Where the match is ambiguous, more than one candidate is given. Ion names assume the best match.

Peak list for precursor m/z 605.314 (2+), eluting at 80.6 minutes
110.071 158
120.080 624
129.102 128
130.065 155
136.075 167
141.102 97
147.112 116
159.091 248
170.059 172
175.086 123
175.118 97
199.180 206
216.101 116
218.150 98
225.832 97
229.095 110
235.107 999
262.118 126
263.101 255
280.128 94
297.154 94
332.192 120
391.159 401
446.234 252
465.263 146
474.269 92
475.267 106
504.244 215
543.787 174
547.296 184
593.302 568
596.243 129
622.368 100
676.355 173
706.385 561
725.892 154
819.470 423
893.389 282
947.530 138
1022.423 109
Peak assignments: 147.112: y1 | 218.150: y2 | 332.192: y3 | 446.234: y4 | 593.302: y5 | 297.154: y5²⁺ | 706.385: y6 | 819.470: y7 | 947.530: y8 | 474.269: y8²⁺ | 263.101: b2 | 391.159: b3 | 504.244: b4 | 129.102: y1-H2O | 235.107: a2 | 262.118: int FN | 120.080: imm. F
Suggested sequence: DFQLLFNNAK (99%)
Mods: none
Theoretical neutral mass: 1208.6190 Da
Bond coverage: 8 of 9
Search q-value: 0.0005
Peptide ends: one end was not made by the enzyme
Order not shown by the fragments: D1-F2

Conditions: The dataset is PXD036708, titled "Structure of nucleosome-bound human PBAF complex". Biological source: Homo sapiens. Conditions of this sample: strain: Expi293F; material: purified recombinant PBAF complex bound to acetylated nucleosome; treatment: DSS cross-linking with ADP-BeF3. Protein digestion was performed with trypsin. The fragmentation method was HCD, and the measurements were made on Q Exactive.